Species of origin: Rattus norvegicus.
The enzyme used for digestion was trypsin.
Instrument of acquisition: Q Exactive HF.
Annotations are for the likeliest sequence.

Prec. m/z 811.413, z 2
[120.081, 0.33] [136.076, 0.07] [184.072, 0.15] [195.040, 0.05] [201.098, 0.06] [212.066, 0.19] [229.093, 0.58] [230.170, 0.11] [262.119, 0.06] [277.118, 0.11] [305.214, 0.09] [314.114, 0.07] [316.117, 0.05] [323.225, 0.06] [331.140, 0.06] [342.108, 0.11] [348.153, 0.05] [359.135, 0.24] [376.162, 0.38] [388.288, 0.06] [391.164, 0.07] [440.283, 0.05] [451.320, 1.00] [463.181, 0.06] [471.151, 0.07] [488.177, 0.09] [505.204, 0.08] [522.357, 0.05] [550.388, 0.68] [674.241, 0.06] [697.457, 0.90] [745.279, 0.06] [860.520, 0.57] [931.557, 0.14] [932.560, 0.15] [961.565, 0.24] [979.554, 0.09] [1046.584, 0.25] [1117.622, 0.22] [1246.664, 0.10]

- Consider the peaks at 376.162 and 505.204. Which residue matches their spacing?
  It works out to 129.042, which fits glutamate (E) (residue mass 129.043).

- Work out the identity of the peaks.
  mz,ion
451.320,y1
697.457,y3
550.388,y2
229.093,b2
860.520,y4
376.162,b3
120.081,Imm-F
1046.584,y6
359.135,b3-17
1117.622,y7
212.066,b2-17
932.560,y5 13C
931.557,y5
277.118,internal-FE
1246.664,y8
305.214,whole tag
488.177,b4-17
505.204,b4
136.076,Imm-Y
391.164,internal-NFE
201.098,a2
262.119,internal-NF
463.181,internal-FEAD
745.279,b7-17
674.241,b6-17
348.153,internal-FEA

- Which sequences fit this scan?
  NNFEADAYFVK(+304.21)
ID confidence: 0.99

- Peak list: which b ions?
  b2, b3 and b4.

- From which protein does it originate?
  T-cell immunomodulatory protein (Itfg1, Q8R4E1), residues 429 to 439.